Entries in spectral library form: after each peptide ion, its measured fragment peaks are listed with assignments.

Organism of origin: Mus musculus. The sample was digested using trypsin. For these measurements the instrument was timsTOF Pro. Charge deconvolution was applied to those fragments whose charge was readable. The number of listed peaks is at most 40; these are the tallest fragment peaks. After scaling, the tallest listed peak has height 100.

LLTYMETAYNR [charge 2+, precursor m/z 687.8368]
199.176	1	?
227.174	2	b2
237.120	2	?
310.211	4	b3-H2O
328.221	3	b3
360.189	2	?
387.162	1	?
396.157	1	int(TYM)
445.278	2	?
452.223	3	y3
463.289	1	?
473.275	1	b4-H2O
523.259	7	y4
589.303	11	?
624.309	19	y5
636.291	1	?
639.293	1	?
673.331	1	?
679.823	3	?
680.336	2	?
704.330	2	?
716.373	2	?
735.340	1	y6-H2O
736.339	1	?
753.351	30	y6
788.356	10	?
884.390	41	y7
1046.449	1	?
1047.455	24	y8
1050.476	1	?
1130.494	3	y9-H2O
1148.503	32	y9
1159.486	1	?
1220.547	1	?
1243.564	4	?
1243.574	1	y10-H2O
1261.588	2	y10
1314.639	2	?
1356.659	6	?
1376.654	100	?
Confidence: 0.99

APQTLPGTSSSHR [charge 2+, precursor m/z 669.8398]
226.121	3	?
279.143	3	b3-H2O
297.191	2	?
309.155	6	int(PQT-H2O)
310.175	2	?
327.163	4	int(PQT)
365.219	3	?
380.190	8	b4-H2O
394.239	3	?
398.203	9	b4
440.251	3	int(PQTL)
448.250	2	?
465.286	3	?
467.289	2	?
483.295	3	?
493.279	6	b5-H2O
511.274	3	?
512.284	4	?
576.264	2	?
591.289	3	?
625.352	2	?
625.818	6	?
665.362	2	b7
674.321	2	y6
675.322	2	?
731.341	3	y7
732.331	3	?
810.381	6	y8-H2O
811.372	7	y8-NH3
828.394	100	y8
828.669	2	?
923.457	3	?
941.483	5	y9
1042.521	12	y10
1170.582	6	y11
1171.558	2	?
1171.618	3	?
1267.636	12	y12
1320.658	3	?
1338.685	5	?
Confidence: 0.99

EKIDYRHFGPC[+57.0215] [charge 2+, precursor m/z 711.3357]
276.098	2	y2
333.121	4	y3
371.228	1	b3
416.176	1	?
480.190	3	y4
486.255	4	b4
506.169	2	?
576.242	1	?
605.243	2	?
701.846	1	?
787.411	1	b6-H2O
805.421	2	b6
815.460	2	?
816.464	3	?
817.463	4	?
861.460	3	?
914.487	1	a7
915.530	5	?
936.413	9	y7
942.482	3	b7
943.472	2	?
1051.441	12	y8
1061.555	2	a8
1089.543	5	b8
1115.519	1	?
1131.588	1	?
1146.568	6	b9
1158.621	1	?
1164.526	14	y9
1243.629	3	b10
1252.577	2	?
1254.573	2	?
1261.626	1	?
1292.622	6	y10
1292.696	2	?
1386.631	2	?
1403.650	33	?
1421.663	100	precursor
1491.762	2	?
1545.698	2	?
Confidence: 0.99

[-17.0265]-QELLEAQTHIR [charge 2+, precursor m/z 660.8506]
286.147	9	?
335.143	12	?
399.162	14	?
406.191	12	?
410.723	10	?
424.680	17	?
425.261	8	y3
467.249	13	b4
505.256	13	?
522.194	14	?
526.305	28	y4
527.287	9	?
539.260	12	?
548.828	9	?
569.294	11	?
594.779	10	?
607.301	14	?
616.282	14	?
634.303	36	?
637.345	12	y5-NH3
653.306	11	?
654.367	34	y5
656.370	13	?
697.271	11	?
725.405	57	y6
733.370	24	?
834.419	15	?
836.430	14	y7-H2O
847.416	10	?
848.352	12	?
854.447	60	y7
855.467	26	?
925.454	100	?
967.564	36	?
968.514	10	?
981.480	11	?
1017.471	15	?
1301.601	15	?
1320.675	34	?
1320.755	11	?
Confidence: 0.99